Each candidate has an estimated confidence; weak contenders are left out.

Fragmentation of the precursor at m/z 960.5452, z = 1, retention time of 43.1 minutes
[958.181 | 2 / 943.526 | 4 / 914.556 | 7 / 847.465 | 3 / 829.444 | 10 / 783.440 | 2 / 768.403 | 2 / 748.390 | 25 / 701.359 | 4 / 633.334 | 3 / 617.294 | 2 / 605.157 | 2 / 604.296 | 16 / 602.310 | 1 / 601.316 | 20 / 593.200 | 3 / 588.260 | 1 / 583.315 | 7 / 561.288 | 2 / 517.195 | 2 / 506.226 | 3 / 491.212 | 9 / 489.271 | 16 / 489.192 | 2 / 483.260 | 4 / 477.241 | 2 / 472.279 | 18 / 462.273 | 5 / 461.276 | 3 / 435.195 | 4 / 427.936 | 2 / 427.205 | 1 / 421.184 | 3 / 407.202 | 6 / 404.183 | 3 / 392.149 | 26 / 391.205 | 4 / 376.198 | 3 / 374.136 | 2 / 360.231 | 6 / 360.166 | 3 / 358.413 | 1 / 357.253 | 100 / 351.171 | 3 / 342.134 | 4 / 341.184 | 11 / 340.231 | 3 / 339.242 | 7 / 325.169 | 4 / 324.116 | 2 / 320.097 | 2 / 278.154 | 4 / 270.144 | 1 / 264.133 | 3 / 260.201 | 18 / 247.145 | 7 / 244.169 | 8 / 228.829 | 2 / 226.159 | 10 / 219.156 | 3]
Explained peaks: {"260.201": "y2 +KI", "357.253": "y3 +P", "472.279": "y4 +D", "601.316": "y5 +E", "748.390": "y6 +F", "847.465": "y7 +V", "360.231": "b3 +IVF", "489.271": "b4 +E", "604.296": "b5 +D", "701.359": "b6 +P", "829.444": "b7 +K", "339.242": "y3-18", "583.315": "y5-18", "461.276": "a4", "943.526": "parent-17", "226.159": "int(PK)", "247.145": "int(VF)", "324.116": "int(EDP-18)", "341.184": "int(DPK)", "342.134": "int(EDP)", "374.136": "int(FED-18)", "392.149": "int(FED)", "491.212": "int(VFED)", "602.310": "y5+i"}
Leading candidate: IVFEDPKI
Assignment confidence: 99%
PTMs: none
Formula: C46H73N9O13
Calculated monoisotopic mass: 959.5328 Da
Precursor error: +5.4 ppm
Cleavages seen: 7 of 7
Species: Homo sapiens
Precursor neutral mass: 959.538 Da

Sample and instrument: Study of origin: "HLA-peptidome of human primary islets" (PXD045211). Sample origin: Homo sapiens. Conditions of this sample: material: pancreatic islets; clinical group: non-diabetic donor; treatment: none (untreated); extract: HLA class I-bound peptides (W6/32 immunoprecipitation). The spectra come from peptides that were not subjected to protease digestion. The instrument used was timsTOF SCP.